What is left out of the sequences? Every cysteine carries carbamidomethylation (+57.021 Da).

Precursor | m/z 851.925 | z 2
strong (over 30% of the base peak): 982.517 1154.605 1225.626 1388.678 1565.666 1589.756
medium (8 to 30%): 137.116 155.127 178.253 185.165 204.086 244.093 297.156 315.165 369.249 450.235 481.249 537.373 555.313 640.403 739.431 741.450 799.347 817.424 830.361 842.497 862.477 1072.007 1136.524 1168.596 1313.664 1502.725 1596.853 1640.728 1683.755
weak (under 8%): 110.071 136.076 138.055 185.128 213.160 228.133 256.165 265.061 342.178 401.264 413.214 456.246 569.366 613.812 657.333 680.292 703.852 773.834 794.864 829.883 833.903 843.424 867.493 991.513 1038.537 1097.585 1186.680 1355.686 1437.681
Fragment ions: 155.13 (y1 +K[+8.0142]) | 401.26 (y3 +FV) | 537.37 (y4 +K[+8.0142]) | 739.43 (y6 +SD) | 867.49 (y7 +Q) | 982.52 (y8 +D) | 1168.60 (y9 +W) | 1225.63 (y10 +G) | 1388.68 (y11 +Y) | 1502.73 (y12 +N) | 1589.76 (y13 +S) | 315.17 (b3 +ISN) | 137.12 (y1-H2O) | 297.16 (b3-H2O) | 136.08 (immonium Y)
First choice: ISNYGWDQSDK[+8.0142]FVK[+8.0142], secure
Modified residues: a heavy SILAC label on K11 and a heavy SILAC label on K14
Chemical formula: C65[13C]12H111N15[15N]4O24
Theoretical neutral mass: 1701.8333 Da
Explained intensity: 39%
Cleavages seen: 11 of 13
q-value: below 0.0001
Source protein: Calcyclin-binding protein (CACYBP, Q9HB71)
Protein positions: 75-88
Protein's organism: Homo sapiens
Observed mass: 1701.835 Da
Stretches of unproven order: S9-D10, F12-V13

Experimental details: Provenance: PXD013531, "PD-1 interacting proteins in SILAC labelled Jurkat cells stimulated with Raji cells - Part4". The sample was taken from Homo sapiens. Jurkat-PD-1-OST cells mixed with SILAC heavy (Lys8/Arg10) Raji cells plus SEE, lysed in n-dodecyl-β-maltoside, Strep-Tactin affinity purification, trypsin digestion; Orbitrap Fusion Lumos HCD data-dependent acquisition. Conditions of this sample: strain: Jurkat T cells with heavy-labelled Raji B cells; material: PD-1-OST affinity-purified complexes from cell lysate; extract: Strep-Tactin affinity purification. Proteolysis was carried out with trypsin. MS/MS acquired on Orbitrap Fusion Lumos. The software merged each recognised isotope cluster into one peak at charge 1.